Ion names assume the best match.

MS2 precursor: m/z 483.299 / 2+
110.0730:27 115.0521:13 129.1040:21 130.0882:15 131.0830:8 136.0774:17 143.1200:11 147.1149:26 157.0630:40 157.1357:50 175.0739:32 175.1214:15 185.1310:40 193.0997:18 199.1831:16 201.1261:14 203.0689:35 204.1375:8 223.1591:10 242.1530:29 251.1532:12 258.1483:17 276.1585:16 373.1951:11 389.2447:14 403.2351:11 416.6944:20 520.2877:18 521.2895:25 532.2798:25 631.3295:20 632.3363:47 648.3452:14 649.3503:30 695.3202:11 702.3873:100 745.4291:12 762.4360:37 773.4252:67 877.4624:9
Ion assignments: none
Assignment: unidentified
Neutral mass: 964.583 Da

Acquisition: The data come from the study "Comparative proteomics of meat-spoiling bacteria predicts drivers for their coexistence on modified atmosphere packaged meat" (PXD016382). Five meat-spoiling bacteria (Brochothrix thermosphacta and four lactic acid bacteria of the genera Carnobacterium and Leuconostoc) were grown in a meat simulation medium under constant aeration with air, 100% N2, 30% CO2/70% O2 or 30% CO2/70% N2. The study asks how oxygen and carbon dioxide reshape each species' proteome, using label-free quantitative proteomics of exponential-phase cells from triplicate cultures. Experimental condition: material: bacterial cells; medium: meat simulation medium; time: exponential growth phase. Cleavage enzyme: trypsin. Measured on Q Exactive HF-X (HCD).